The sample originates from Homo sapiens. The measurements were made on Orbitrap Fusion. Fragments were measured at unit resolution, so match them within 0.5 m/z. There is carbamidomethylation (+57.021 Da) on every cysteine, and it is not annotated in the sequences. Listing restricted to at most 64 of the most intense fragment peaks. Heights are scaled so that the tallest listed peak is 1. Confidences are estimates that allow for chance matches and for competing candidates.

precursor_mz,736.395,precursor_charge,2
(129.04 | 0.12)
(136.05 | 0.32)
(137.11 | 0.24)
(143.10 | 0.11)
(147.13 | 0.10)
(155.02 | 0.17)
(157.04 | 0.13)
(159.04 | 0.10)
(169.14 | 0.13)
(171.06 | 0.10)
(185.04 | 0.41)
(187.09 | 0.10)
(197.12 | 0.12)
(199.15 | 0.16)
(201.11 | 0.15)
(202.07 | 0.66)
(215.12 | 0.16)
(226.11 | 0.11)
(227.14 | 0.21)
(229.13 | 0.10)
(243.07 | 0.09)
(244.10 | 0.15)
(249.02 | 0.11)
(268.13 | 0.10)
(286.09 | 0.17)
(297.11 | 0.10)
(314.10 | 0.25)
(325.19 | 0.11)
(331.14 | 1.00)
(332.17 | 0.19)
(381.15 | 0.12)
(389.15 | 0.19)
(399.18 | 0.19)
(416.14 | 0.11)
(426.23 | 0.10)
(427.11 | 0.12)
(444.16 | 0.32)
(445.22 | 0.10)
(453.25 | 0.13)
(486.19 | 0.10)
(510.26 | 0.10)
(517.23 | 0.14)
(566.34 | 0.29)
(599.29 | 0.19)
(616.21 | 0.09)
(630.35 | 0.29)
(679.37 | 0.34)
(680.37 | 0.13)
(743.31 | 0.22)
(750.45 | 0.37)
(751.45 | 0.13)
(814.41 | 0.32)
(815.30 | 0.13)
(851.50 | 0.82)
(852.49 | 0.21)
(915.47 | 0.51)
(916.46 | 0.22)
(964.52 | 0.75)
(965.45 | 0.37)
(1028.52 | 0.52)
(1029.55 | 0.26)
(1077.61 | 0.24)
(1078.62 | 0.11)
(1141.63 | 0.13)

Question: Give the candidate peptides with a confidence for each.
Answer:
1) SNEILTAIIQGM[Oxidation]R[Label:13C(6)15N(4)]	0.99

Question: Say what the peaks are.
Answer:
332.17: y_2
389.15: y_3
517.23: y_4
630.35: y_5
743.31: y_6
814.41: y_7
915.47: y_8
1028.52: y_9
1141.63: y_10
202.07: b_2
331.14: b_3
444.16: b_4
426.23: b_4-H2O
427.11: b_4-NH3
416.14: a_4
185.04: y_1 or b_2-NH3
314.10: b_3-NH3 or y_2-H2O
445.22: b_4 M+1
815.30: y_7 M+1
916.46: y_8 M+1
1029.55: y_9 M+1

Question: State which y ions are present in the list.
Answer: y2, y3, y4, y5, y6, y7, y8, y9 and y10.